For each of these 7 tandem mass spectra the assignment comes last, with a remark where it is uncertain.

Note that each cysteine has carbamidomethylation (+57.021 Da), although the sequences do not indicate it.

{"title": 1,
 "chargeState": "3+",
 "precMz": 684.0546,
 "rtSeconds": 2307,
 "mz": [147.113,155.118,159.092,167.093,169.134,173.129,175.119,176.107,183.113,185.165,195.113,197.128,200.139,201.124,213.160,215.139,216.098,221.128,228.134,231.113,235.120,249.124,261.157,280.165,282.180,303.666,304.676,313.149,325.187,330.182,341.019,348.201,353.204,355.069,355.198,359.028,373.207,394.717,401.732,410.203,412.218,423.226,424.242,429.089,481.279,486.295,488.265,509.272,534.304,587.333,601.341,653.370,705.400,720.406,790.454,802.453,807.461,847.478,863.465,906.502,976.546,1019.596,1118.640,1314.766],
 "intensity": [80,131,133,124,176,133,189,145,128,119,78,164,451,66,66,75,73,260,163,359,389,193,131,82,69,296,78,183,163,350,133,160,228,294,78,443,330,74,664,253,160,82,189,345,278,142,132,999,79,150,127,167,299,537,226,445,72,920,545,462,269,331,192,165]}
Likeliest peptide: no confident match

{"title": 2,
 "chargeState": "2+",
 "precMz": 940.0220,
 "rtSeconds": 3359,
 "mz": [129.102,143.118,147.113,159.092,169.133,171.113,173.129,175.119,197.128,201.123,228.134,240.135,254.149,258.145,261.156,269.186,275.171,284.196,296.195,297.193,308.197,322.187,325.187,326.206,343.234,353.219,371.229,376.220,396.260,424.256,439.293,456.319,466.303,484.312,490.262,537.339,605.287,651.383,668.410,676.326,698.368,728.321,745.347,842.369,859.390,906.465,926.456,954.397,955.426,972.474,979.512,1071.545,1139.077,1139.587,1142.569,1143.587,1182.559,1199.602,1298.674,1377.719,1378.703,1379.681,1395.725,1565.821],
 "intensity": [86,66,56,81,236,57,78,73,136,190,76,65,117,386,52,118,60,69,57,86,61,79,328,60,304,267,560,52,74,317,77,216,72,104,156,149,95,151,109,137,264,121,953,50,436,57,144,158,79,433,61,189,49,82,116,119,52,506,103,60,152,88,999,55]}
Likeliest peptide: unassigned

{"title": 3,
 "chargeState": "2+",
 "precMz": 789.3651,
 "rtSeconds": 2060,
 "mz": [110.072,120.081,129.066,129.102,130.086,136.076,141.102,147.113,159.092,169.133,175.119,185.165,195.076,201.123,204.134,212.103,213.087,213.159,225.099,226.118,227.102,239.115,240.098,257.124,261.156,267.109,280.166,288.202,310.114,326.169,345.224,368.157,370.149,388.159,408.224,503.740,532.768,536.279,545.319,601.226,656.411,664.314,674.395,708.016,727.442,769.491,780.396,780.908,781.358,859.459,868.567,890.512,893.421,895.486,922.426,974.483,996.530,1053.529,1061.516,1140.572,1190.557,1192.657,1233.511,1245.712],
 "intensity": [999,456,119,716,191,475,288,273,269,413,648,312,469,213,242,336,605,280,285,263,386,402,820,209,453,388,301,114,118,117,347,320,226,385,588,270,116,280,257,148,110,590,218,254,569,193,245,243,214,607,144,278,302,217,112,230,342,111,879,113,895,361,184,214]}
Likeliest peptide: no peptide assigned

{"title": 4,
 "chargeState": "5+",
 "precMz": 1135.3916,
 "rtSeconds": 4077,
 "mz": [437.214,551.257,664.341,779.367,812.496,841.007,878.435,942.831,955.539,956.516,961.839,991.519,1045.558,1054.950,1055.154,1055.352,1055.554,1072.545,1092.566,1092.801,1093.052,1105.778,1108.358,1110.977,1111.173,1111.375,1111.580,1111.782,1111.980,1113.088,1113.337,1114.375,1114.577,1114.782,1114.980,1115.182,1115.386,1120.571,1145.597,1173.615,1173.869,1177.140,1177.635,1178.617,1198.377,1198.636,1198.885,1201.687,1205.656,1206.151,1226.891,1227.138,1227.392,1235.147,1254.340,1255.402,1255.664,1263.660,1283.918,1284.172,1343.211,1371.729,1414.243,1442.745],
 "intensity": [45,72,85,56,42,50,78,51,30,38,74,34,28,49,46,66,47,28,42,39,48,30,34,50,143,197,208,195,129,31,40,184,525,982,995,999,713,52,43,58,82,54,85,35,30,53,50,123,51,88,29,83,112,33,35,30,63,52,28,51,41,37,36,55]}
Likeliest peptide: not identified

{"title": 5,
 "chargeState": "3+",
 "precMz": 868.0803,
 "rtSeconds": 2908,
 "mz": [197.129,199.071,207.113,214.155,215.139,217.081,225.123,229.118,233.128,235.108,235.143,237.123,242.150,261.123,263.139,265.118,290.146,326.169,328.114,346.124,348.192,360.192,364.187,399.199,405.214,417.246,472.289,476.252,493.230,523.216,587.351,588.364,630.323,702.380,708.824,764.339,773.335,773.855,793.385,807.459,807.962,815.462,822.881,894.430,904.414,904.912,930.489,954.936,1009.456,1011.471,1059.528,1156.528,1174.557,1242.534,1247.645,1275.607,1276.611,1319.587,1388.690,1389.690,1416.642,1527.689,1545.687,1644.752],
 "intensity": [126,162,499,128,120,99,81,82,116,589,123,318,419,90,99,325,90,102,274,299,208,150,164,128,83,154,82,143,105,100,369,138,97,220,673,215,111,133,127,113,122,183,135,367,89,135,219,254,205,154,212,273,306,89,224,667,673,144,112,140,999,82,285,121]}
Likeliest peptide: not identified

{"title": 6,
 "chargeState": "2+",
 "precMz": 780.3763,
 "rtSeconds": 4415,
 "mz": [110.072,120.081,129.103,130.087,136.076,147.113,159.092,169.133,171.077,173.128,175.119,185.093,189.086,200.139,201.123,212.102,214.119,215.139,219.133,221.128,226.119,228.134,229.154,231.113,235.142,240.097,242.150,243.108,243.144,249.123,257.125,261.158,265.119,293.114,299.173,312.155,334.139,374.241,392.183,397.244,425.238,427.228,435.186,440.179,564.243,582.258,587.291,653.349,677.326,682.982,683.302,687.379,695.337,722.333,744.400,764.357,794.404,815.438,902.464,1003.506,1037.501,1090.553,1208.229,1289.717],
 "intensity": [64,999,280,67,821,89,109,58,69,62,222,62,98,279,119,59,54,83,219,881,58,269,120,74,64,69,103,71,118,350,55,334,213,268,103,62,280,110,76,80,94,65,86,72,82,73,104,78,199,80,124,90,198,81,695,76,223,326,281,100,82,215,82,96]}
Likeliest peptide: not identified

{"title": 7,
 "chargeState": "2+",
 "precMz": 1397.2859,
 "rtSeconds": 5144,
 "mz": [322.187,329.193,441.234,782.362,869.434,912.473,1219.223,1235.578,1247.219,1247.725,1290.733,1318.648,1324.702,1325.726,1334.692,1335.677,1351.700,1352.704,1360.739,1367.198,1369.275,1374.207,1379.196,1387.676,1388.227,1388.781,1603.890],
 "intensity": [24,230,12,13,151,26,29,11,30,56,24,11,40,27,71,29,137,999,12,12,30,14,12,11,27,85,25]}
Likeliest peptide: none found

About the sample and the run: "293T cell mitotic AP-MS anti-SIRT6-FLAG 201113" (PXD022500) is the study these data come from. The sample comes from Homo sapiens. The sample: strain: HEK293T; material: cells; treatment: paclitaxel (mitotic arrest); time: mitosis; medium: DMEM with 10% fetal bovine serum; extract: anti-FLAG immunoprecipitation, in-gel digest. The protease used was trypsin. Instrument and fragmentation method: Q Exactive HF, HCD.